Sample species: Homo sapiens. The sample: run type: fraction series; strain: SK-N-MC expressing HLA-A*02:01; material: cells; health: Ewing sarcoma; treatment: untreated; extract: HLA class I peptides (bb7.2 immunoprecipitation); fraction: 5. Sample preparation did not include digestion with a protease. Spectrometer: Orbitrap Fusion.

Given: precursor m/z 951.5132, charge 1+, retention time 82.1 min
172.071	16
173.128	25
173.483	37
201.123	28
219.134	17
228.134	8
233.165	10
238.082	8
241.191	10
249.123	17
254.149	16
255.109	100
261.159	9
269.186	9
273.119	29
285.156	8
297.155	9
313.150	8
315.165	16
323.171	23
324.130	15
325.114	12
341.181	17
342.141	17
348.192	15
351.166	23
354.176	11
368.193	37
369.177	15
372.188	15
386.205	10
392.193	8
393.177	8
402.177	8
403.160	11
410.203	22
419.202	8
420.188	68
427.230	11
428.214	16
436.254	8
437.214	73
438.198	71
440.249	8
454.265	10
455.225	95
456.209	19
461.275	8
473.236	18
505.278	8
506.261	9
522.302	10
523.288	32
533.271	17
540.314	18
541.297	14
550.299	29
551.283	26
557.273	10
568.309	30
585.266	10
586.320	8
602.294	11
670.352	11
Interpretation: SLNGTIFTV, 99%
Calculated monoisotopic mass: 950.5073 Da
Error: -1.4 ppm
Share of listed intensity explained: 35%
Bond coverage: 6 of 8
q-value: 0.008
Protein match: Bromodomain and PHD finger-containing protein 3 (BRPF3, Q9ULD4)
Residues: 369-377
Organism: Homo sapiens
Order not shown by the fragments: S1-L2, T8-V9
Peak assignments: {"a2": 173.128, "b2": 201.123, "y2": 219.134, "NGT-H2O internal": 255.109, "NGT internal": 273.119, "LNG internal": 285.156, "b3": 315.165, "y3-H2O": 348.192, "b4-H2O": 354.176, "b4": 372.188, "LNGT internal": 386.205, "b5-H2O": 455.225, "b5-NH3": 456.209, "y4-H2O": 461.275, "b5": 473.236, "b6-H2O": 568.309, "b6": 586.320}